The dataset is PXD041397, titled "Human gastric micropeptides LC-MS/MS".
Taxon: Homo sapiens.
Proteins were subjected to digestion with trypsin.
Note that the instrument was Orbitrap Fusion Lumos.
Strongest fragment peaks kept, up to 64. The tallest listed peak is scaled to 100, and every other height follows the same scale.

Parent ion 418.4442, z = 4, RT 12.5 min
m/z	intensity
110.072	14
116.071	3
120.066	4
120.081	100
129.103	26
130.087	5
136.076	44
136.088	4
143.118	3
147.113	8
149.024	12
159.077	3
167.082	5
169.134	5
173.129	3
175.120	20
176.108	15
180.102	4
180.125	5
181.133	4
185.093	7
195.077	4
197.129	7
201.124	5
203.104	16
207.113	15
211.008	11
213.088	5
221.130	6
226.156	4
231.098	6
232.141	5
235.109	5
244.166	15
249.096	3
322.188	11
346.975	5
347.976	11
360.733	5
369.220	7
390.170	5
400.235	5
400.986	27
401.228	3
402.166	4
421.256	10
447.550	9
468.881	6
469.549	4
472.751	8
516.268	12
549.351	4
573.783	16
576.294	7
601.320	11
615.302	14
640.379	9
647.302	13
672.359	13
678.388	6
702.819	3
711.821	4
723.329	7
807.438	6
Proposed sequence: FTEM(ox)DSHEEKVFR
Confidence: almost certain, 99%
Modifications: oxidation on M4
Chemical formula: C72H107N19O25S
Calculated monoisotopic mass: 1669.7406 Da
Precursor mass error: +4.2 ppm
Intensity explained: 38%
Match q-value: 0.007
Residues whose order the peaks leave open: F1-T2
Peak annotations:
110.072	14	immonium H
116.071	3	none
120.066	4	none
120.081	100	immonium F
129.103	26	none
130.087	5	none
136.076	44	none
136.088	4	none
143.118	3	none
147.113	8	none
149.024	12	none
159.077	3	none
167.082	5	none
169.134	5	none
173.129	3	none
175.120	20	y1
176.108	15	none
180.102	4	none
180.125	5	none
181.133	4	none
185.093	7	none
195.077	4	none
197.129	7	none
201.124	5	none
203.104	16	none
207.113	15	none
211.008	11	none
213.088	5	none
221.130	6	a2
226.156	4	none
231.098	6	none
232.141	5	none
235.109	5	none
244.166	15	none
249.096	3	none
322.188	11	y2
346.975	5	none
347.976	11	none
360.733	5	none
369.220	7	none
390.170	5	none
400.235	5	none
400.986	27	none
401.228	3	none
402.166	4	none
421.256	10	y3
447.550	9	none
468.881	6	none
469.549	4	none
472.751	8	y7²⁺
516.268	12	y8²⁺
549.351	4	y4
573.783	16	y9²⁺
576.294	7	none
601.320	11	none
615.302	14	y10-CH4SO²⁺
640.379	9	none
647.302	13	y10²⁺
672.359	13	none
678.388	6	y5
702.819	3	y11-H2O²⁺
711.821	4	y11²⁺
723.329	7	none
807.438	6	y6